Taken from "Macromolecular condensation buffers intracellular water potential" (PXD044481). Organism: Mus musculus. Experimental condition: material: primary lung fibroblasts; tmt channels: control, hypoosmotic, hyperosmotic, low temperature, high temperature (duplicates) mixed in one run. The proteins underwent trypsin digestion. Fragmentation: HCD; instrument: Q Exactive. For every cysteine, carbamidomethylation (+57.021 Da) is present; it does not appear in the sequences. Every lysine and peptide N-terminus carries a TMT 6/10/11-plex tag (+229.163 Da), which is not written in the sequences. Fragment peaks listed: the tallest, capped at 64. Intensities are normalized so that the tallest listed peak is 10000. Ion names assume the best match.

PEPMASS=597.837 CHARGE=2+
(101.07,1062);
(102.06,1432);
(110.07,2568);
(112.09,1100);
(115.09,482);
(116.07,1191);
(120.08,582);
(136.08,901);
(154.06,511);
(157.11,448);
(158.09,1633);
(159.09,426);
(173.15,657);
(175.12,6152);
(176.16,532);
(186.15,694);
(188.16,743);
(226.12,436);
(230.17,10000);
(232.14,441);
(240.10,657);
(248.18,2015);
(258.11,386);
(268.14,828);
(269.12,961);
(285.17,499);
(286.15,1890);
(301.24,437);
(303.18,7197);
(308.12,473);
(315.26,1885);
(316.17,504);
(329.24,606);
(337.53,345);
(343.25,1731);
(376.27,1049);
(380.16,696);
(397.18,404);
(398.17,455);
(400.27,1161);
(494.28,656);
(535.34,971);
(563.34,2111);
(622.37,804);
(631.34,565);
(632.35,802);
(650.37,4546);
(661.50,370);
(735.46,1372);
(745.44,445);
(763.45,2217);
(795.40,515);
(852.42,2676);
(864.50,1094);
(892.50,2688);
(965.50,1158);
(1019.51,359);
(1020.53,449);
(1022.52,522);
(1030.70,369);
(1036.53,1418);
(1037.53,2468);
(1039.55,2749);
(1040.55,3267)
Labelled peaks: 175.12 = y1, 303.18 = y2, 795.40 = y6, 852.42 = y7, 343.25 = b1, 400.27 = b2, 563.34 = b3, 650.37 = b4, 763.45 = b5, 892.50 = b6, 157.11 = y1-18, 158.09 = y1-17, 285.17 = y2-18, 286.15 = y2-17, 632.35 = b4-18, 745.44 = b5-18, 315.26 = a1, 535.34 = a3, 622.37 = a4, 735.46 = a5, 864.50 = a6, 240.10 = int EQ-18, 258.11 = int EQ, 308.12 = int GYS, 101.07 = immonium Q, 102.06 = immonium E, 112.09 = immonium R-17, 136.08 = immonium Y, 230.17 = tag ion
Proposed sequence: LGYSLEQR (prob. 0.99)
Chemical formula: C50[13C]4H88N13[15N]O16; Calculated monoisotopic mass: 1193.6607 Da; Matched intensity: 65%; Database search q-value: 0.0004; Source protein: Histone PARylation factor 1 (Hpf1, Q8CFE2); Position in protein: 199-206